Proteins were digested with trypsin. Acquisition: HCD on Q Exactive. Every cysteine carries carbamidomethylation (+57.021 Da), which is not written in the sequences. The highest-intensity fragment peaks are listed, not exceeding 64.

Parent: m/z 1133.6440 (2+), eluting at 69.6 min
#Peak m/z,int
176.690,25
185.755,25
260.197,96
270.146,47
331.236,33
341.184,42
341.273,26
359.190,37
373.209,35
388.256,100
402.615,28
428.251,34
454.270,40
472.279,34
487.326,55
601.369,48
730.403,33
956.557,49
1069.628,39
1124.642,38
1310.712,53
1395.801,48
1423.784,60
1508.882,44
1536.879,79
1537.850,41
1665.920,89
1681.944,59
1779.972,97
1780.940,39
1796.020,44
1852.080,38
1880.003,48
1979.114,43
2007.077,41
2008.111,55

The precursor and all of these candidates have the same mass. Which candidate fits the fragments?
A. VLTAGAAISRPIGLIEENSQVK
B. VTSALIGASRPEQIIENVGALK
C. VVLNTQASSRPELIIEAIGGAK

B, sequence VTSALIGASRPEQIIENVGALK. In terms of matched b and y ions, the counts are 0 for A, 17 for B and 0 for C.

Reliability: 0.99
Annotation: 260.197 y(2); 331.236 y(3); 388.256 y(4); 487.326 y(5); 601.369 y(6); 730.403 y(7); 1681.944 y(16); 1979.114 y(19); 359.190 b(4); 472.279 b(5); 956.557 b(10); 1310.712 b(13); 1423.784 b(14); 1536.879 b(15); 1665.920 b(16); 1779.972 b(17); 2007.077 b(20); 270.146 b(3)-H2O; 341.184 b(4)-H2O; 454.270 b(5)-H2O; 1395.801 a(14); 1508.882 a(15); 1124.642 parent-H2O++; 373.209 int(TSAL)